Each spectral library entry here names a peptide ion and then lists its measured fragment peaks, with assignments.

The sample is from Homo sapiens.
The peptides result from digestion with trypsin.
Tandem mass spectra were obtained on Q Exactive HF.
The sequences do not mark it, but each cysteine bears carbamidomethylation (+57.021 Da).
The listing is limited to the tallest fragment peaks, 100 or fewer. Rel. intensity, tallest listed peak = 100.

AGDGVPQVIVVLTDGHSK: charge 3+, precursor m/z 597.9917
183.113	21	?
185.165	6	?
195.088	5	int. GH
198.123	17	int. PQ-CO
199.180	12	?
226.118	100	int. PQ
228.133	4	int. QV
230.076	14	int. GDG
234.144	4	y(2)
239.114	12	?
244.092	14	b(3)
244.130	4	?
272.123	4	int. DGV
283.140	20	?
298.139	13	?
301.114	26	b(4)
301.150	13	?
311.134	4	?
325.186	69	int. VPQ
329.144	7	int. GDGV
354.176	19	y(3)-NH3
355.161	8	?
371.203	7	y(3)
372.188	53	a(5)
382.171	6	b(5)-H2O
400.182	16	b(5)
410.279	6	?
428.225	26	y(4)
438.271	26	int. PQVI
467.167	7	?
520.320	4	?
537.341	17	int. PQVIV
543.251	15	y(5)
599.838	4	?
636.411	13	int. PQVIVV
639.359	4	y(12)-H2O²⁺
644.300	32	y(6)
688.892	5	?
696.894	41	y(13)²⁺
724.364	6	b(8)
739.378	12	y(7)-H2O
757.385	34	y(7)
856.451	38	y(8)
878.443	5	?
955.518	48	y(9)
1068.606	40	y(10)
1167.668	38	y(11)
1563.939	5	?
Estimated confidence: 0.99